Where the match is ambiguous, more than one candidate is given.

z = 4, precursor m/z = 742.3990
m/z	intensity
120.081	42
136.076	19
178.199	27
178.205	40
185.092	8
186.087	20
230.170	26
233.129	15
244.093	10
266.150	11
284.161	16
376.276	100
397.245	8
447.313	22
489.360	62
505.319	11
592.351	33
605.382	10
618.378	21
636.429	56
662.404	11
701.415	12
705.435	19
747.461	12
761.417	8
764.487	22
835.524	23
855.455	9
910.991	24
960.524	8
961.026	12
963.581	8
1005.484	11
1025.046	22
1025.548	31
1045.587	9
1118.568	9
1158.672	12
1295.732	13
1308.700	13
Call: GQLTIDQVFPYPSVLSEEQAQFLK[TMT6plex], probability 90%
Formula: C134[13C]4H213N30[15N]O41 | Calculated mass: 2965.5640 Da | Share of listed intensity explained: 55% | Bond coverage: 9 of 23 | Organism: Mus musculus | Neutral mass: 2965.567 Da | Order taken from the database: G1-Q2, L3-V8, F9-L15, S16-E18
Explained peaks:
120.081	42	immonium F
136.076	19	immonium Y
178.199	27	none
178.205	40	none
185.092	8	internal-PS
186.087	20	b2
230.170	26	intact tag
233.129	15	none
244.093	10	internal-DQ
266.150	11	internal-PSV-18
284.161	16	internal-PSV
376.276	100	y1
397.245	8	internal-PSVL
447.313	22	none
489.360	62	y2
505.319	11	none
592.351	33	none
605.382	10	none
618.378	21	none
636.429	56	y3
662.404	11	none
701.415	12	none
705.435	19	none
747.461	12	y4-17
761.417	8	none
764.487	22	y4
835.524	23	y5
855.455	9	b8
910.991	24	none
960.524	8	none
961.026	12	none
963.581	8	y6
1005.484	11	none
1025.046	22	none
1025.548	31	none
1045.587	9	none
1118.568	9	none
1158.672	12	none
1295.732	13	none
1308.700	13	y9

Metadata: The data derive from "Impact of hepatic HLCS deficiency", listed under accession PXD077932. Species sampled: Mus musculus. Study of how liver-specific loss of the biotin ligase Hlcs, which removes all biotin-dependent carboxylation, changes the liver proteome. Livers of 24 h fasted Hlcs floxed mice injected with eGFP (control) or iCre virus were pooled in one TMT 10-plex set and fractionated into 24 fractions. Liver lysed in 8 M urea/TEAB, digested with LysC and trypsin, TMT 10-plex labelled, basic pH reverse-phase fractionation into 24 fractions, each run 2 h on Easy nLC 1200 with Orbitrap Fusion Lumos, HCD MS2. The sample: run type: fraction series; material: liver; genotype: Hlcs floxed; time: 24 h fasted; tmt mix: eGFP-injected control and iCre-injected Hlcs liver knockout; fraction: 5. Protein digestion was performed with trypsin. The peptide ions were fragmented by HCD; the mass spectrometer was Orbitrap Fusion Lumos.